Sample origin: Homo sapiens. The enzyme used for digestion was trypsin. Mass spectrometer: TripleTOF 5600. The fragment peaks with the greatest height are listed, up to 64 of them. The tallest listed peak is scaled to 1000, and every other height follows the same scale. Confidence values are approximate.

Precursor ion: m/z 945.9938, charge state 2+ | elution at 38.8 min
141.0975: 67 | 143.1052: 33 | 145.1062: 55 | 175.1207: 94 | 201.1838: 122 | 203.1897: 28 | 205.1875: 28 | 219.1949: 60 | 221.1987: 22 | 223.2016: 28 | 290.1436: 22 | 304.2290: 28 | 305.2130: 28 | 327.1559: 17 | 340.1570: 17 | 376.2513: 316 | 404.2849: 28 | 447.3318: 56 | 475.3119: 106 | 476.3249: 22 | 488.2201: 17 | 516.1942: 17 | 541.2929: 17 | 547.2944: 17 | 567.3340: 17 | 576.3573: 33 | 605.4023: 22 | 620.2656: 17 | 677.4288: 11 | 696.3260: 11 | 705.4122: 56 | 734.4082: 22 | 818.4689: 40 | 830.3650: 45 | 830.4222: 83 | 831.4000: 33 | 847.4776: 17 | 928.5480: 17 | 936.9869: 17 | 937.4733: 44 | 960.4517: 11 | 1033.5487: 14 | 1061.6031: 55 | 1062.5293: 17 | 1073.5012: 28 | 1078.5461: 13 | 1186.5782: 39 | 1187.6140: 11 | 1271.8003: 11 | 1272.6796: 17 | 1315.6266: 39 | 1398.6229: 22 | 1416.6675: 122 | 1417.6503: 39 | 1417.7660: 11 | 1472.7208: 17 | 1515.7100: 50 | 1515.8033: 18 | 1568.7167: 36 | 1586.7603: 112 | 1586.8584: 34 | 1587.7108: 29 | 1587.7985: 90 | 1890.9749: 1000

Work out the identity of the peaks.
175.1207 (y(1) +R) | 290.1436 (y(2) +D) | 620.2656 (y(5) +SNE) | 1073.5012 (y(9)) | 1186.5782 (y(10) +L) | 1315.6266 (y(11) +E) | 1416.6675 (y(12) +T) | 1515.7100 (y(13) +V) | 376.2513 (b(1) +[+304.2054]-A) | 475.3119 (b(2) +V) | 576.3573 (b(3) +T) | 705.4122 (b(4) +E) | 1398.6229 (y(12)-H2O) | 447.3318 (a(2)) | 936.9869 (precursor-H2O++) | 937.4733 (precursor-NH3++) | 1890.9749 (precursor) | 305.2130 (whole tag)

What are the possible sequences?
[+304.2054]-AVTELNEPLSNEDR
Chance of being right: 99%

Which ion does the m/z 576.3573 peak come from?
The signal at m/z 576.3573 is annotated b(3): the first 3 residues (AVT), charge 1+.

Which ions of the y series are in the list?
y1, y2, y5, y9, y10, y11, y12 and y13.